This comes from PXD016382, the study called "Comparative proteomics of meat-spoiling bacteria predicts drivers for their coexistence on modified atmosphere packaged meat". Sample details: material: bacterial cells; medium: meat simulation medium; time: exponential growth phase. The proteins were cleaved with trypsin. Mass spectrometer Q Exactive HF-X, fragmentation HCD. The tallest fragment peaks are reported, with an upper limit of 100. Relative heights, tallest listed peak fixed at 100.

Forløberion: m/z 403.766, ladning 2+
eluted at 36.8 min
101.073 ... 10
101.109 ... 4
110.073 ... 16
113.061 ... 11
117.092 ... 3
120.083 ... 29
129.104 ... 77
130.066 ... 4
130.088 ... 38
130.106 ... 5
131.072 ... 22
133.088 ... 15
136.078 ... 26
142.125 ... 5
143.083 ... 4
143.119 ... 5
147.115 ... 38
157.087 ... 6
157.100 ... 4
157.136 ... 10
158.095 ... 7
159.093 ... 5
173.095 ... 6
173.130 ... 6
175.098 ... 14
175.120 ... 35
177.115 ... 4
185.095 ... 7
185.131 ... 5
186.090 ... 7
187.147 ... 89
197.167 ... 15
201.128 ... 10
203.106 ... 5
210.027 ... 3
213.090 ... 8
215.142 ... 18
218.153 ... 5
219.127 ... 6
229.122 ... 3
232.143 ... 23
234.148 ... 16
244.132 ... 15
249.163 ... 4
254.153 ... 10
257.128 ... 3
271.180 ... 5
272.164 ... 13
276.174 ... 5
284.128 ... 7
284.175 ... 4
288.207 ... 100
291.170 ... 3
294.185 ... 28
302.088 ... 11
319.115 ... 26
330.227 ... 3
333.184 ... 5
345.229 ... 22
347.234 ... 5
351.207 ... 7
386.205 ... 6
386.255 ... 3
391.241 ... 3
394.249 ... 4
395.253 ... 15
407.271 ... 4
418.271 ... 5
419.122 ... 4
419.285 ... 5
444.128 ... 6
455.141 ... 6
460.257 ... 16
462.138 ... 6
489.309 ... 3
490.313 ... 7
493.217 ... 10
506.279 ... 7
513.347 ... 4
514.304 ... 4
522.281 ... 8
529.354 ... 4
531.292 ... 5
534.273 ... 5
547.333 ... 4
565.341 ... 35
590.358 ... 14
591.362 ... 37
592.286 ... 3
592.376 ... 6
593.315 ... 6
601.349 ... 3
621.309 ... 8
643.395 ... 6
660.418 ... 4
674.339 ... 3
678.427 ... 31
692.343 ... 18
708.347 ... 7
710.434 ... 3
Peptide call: KIGTLFK
Confidence: good, 95%
Modified residues: none
Elemental formula: C39H67N9O9
Calculated monoisotopic mass: 805.5062 Da
Backbone bonds with an ion: 5 of 6
Species: Leuconostoc gelidum
Order not shown by the fragments: G3-T4
Identified fragments: [(147.115, "y1"), (294.185, "y2"), (407.271, "y3"), (565.341, "y5"), (678.427, "y6"), (513.347, "b5"), (660.418, "b6"), (129.104, "y1-H2O"), (130.088, "y1-NH3"), (276.174, "y2-H2O"), (490.313, "y4-H2O"), (547.333, "y5-H2O"), (643.395, "b6-NH3"), (101.109, "a1"), (395.253, "p-NH3 2+"), (120.083, "Imm-F"), (130.106, "y1-H2O 13C")]